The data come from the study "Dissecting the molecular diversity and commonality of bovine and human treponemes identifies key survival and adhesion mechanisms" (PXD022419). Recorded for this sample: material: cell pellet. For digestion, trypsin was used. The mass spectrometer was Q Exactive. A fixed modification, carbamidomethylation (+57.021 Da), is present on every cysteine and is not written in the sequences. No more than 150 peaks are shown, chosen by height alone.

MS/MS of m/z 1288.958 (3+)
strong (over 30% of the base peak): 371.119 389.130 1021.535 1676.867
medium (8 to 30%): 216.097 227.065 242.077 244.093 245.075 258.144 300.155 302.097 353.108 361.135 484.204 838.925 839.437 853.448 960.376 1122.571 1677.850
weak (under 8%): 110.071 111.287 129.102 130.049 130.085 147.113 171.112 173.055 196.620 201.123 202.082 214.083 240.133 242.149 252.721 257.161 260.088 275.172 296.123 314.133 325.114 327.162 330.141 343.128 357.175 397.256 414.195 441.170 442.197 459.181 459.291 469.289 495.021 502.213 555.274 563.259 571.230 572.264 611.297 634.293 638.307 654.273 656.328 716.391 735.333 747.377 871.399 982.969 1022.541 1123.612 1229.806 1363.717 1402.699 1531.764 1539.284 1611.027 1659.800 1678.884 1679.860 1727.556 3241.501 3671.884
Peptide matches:
1. (+42.01)-SDGSISQNEIDALLSGMGGSAGVPTDGALTPAHQEALQK (90%)
Bond coverage: 15 of 38; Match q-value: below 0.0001; Measured neutral mass: 3863.852 Da
Ions assigned: 147.11 = y1; 275.17 = y2; 459.29 = y4; 716.39 = y6; 853.45 = y7; 1021.54 = y9; 1122.57 = y10; 1363.72 = y13; 1676.87 = y16; 838.93 = y16++; 130.05 = b1; 245.08 = b2; 302.10 = b3; 389.13 = b4; 502.21 = b5; 960.38 = b9; 129.10 = y1-H2O; 130.09 = y1-NH3; 257.16 = y2-H2O; 258.14 = y2-NH3; 1659.80 = y16-NH3; 227.07 = b2-H2O; 371.12 = b4-H2O; 484.20 = b5-H2O; 571.23 = b6-H2O; 361.14 = a4; 173.06 = int(DG); 201.12 = int(SI); 202.08 = int(GGS); 216.10 = int(SQ); 242.08 = int(DGS-H2O); 242.15 = int(LQ); 244.09 = int(NE); 260.09 = int(DGS); 296.12 = int(PTD-H2O); 300.16 = int(IDA); 314.13 = int(PTD); 330.14 = int(SQN); 357.18 = int(NEI); 459.18 = int(SQNE); 555.27 = int(PTDGAL); 634.29 = int(PAHQEA); 110.07 = Imm-H; 1022.54 = y9 13C